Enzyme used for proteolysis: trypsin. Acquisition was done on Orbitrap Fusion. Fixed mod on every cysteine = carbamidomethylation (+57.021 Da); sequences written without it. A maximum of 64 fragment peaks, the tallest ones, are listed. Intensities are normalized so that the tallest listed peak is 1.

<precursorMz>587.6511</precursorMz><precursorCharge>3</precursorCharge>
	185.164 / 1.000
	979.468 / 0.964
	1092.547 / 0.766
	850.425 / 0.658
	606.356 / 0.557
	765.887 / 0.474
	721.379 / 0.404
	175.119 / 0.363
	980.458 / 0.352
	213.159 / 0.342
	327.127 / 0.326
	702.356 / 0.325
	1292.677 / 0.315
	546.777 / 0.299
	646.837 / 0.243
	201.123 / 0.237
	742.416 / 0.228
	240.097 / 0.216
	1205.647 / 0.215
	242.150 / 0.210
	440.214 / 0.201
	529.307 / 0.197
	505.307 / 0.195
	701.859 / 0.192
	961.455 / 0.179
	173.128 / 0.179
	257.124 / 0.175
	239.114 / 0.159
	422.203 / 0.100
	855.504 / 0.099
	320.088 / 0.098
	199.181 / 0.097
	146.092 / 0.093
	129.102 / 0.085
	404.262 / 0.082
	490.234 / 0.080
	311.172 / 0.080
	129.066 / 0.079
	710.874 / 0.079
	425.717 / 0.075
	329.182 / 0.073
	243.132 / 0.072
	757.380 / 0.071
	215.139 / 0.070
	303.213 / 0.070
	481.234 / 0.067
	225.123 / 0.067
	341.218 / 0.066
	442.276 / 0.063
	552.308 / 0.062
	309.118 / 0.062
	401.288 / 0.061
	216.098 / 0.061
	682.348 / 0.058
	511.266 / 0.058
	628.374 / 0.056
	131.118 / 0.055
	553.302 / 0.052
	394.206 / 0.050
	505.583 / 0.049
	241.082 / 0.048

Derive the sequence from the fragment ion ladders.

Given a precursor m/z of 587.6511 and a charge of 3+, the neutral mass equals 1759.931 Da.

y series (read from the C-terminus; start 19.018, water plus a proton):
y1 175.119: +156.101 = R
y2 303.213: +128.094 = K
y3 404.262: +101.049 = T
y4 505.307: +101.045 = T
y5 606.356: +101.049 = T
y6 721.379: +115.023 = D
y7 850.425: +129.046 = E
y8 979.468: +129.043 = E
y9 1092.547: +113.079 = L/I
y10 1205.647: +113.100 = L/I
y11 1292.677: +87.030 = S
Final y -> MH+: 468.26 = an open gap

The b ions, taken from the N-terminus, build up from a proton (1.007):
b2 213.159: +212.152 = a gap that could be L/I + V
b3 341.218: +128.059 = Q

The complement of y 1292.677 lies 128.05 from b 341.218: Q

Reading, N- to C-terminus: [212.152]QQSLLEEDTTTKR (unresolved stretches are given as masses). Leu and Ile weigh the same, so both are written L.

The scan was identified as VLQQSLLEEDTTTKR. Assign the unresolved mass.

212.152 = VL (calculated 212.152)
Its calculated mass is 1759.932 Da, and the precursor gives 1759.931.

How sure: near certain
Annotated peaks: a2 185.164, y8 979.468, y9 1092.547, y7 850.425, y5 606.356, y13-H2O 2+ 765.887, y6 721.379, y1 175.119, b2 213.159, y12-NH3 2+ 702.356, y11 1292.677, y9 2+ 546.777, y11 2+ 646.837, SL internal 201.123, y10 1205.647, LQ internal 242.150, y4 505.307, y12-H2O 2+ 701.859, y8-H2O 961.455, SL-CO internal 173.128, QQ internal 257.124, y3 404.262, y8 2+ 490.234, QSL-H2O internal 311.172, y12 2+ 710.874, y7 2+ 425.717, QSL internal 329.182, LE internal 243.132, LE-CO internal 215.139, y2 303.213, y8-H2O 2+ 481.234, LE-H2O internal 225.123, b3 341.218, QS internal 216.098